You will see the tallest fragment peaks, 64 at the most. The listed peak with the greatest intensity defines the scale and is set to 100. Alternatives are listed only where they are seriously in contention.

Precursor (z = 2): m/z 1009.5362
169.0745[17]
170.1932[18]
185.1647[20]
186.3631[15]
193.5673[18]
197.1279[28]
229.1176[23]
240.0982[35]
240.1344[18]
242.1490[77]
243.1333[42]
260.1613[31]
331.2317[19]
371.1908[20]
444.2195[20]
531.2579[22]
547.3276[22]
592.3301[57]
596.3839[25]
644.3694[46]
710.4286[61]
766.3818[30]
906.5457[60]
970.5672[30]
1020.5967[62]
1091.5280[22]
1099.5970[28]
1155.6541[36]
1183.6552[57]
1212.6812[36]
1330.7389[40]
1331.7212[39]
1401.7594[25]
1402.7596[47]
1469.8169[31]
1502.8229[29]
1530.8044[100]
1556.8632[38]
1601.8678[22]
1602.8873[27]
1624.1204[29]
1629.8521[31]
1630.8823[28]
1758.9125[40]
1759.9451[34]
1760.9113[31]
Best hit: LVLNRNPVNYFAEVEQI
P(correct): 0.50
Next best: LVLNRNPVNYFAEVEQL 0.50
Leucine and isoleucine cannot be told apart here.
Neutral mass: 2017.058 Da
Interpreted peaks for the first candidate: 185.1647 a2 | 197.1279 int PV | 229.1176 int EV | 242.1490 y2-H2O | 243.1333 y2-NH3 | 260.1613 y2 | 371.1908 y3-H2O | 592.3301 b10++ | 596.3839 b5 | 710.4286 b6 | 906.5457 b8 | 1020.5967 b9 | 1155.6541 a10 | 1183.6552 b10 | 1330.7389 b11 | 1401.7594 b12 | 1530.8044 b13 | 1601.8678 a14 | 1629.8521 b14 | 1758.9125 b15

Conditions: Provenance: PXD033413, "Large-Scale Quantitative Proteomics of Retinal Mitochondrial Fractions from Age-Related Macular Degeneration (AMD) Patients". The sample was prepared from Homo sapiens. Sample details: material: retinal pigment epithelium, organelle-enriched fraction; clinical group: no AMD (Minnesota Grading System stage 1). Protease: trypsin. Data acquired on Orbitrap Fusion Lumos.